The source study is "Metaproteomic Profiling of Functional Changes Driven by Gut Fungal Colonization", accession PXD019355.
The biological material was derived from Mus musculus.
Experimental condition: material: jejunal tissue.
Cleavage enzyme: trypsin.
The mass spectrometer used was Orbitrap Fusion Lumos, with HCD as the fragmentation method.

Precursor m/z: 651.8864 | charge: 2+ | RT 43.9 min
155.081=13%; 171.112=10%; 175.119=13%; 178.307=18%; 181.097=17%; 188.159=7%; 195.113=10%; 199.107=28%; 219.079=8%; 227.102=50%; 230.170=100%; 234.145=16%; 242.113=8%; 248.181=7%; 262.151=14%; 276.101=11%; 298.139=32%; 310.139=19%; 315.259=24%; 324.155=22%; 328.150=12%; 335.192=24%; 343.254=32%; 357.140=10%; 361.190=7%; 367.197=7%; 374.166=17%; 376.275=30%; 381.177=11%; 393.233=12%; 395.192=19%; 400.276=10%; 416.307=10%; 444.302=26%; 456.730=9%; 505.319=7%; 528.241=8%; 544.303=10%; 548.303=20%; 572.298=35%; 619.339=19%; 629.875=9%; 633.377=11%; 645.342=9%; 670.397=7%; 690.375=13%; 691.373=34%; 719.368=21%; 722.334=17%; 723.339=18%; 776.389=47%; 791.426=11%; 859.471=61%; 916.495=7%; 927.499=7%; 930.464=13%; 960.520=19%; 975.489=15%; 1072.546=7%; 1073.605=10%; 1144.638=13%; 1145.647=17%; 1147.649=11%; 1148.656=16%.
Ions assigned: {"376.275": "y(1)", "505.319": "y(2)", "633.377": "y(3)", "859.471": "y(5)", "960.520": "y(6)", "343.254": "b(1)", "444.302": "b(2)", "670.397": "b(4)", "927.499": "b(6)", "315.259": "a(1)", "416.307": "a(2)", "310.139": "internal-TPE-H2O", "328.150": "internal-TPE", "230.170": "tag ion"}
Best candidate: [TMT6plex]-LTPEQEK[TMT6plex] (highly likely)
Chemical formula: C52[13C]8H101N11[15N]2O18
Share of listed intensity explained: 32%
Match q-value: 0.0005
Protein match: Eukaryotic peptide chain release factor subunit 1 (Etf1, Q8BWY3)
Organism: Mus musculus
Measured neutral mass: 1301.758 Da